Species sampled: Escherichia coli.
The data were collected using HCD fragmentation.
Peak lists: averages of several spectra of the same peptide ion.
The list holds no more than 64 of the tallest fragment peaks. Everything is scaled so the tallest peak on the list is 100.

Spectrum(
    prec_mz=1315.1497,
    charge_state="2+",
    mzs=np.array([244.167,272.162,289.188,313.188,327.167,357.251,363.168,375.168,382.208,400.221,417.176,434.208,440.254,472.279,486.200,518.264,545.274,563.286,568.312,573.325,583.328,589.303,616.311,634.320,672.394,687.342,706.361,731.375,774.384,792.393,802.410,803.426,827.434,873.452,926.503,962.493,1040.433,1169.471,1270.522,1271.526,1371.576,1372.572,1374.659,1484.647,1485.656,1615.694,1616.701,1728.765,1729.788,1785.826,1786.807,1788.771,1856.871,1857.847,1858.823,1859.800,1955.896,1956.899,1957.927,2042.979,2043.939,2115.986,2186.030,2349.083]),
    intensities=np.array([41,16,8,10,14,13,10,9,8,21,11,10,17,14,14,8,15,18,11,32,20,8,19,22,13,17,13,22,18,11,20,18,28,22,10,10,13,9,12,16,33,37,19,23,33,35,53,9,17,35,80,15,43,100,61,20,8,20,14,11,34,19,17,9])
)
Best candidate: SALQYAASVAGLM[Oxidation]ITTECMVTDLPK (confidence 95%)
PTMs: oxidation on M13
Calculated monoisotopic mass: 2628.2849 Da
Explained intensity: 27%
Backbone bonds with an ion: 12 of 24
Interpreted peaks: 244.167 -> y2; 272.162 -> b3; 313.188 -> internal-ALQ; 357.251 -> y3; 363.168 -> internal-QYA; 382.208 -> b4-H2O; 400.221 -> b4; 434.208 -> internal-QYAA; 472.279 -> y4; 545.274 -> b5-H2O; 563.286 -> b5; 573.325 -> y5; 616.311 -> b6-H2O; 634.320 -> b6; 672.394 -> y6; 687.342 -> b7-H2O; 774.384 -> b8-H2O; 792.393 -> b8; 803.426 -> y7; 873.452 -> b9-H2O; 962.493 -> b10; 1957.927 -> b19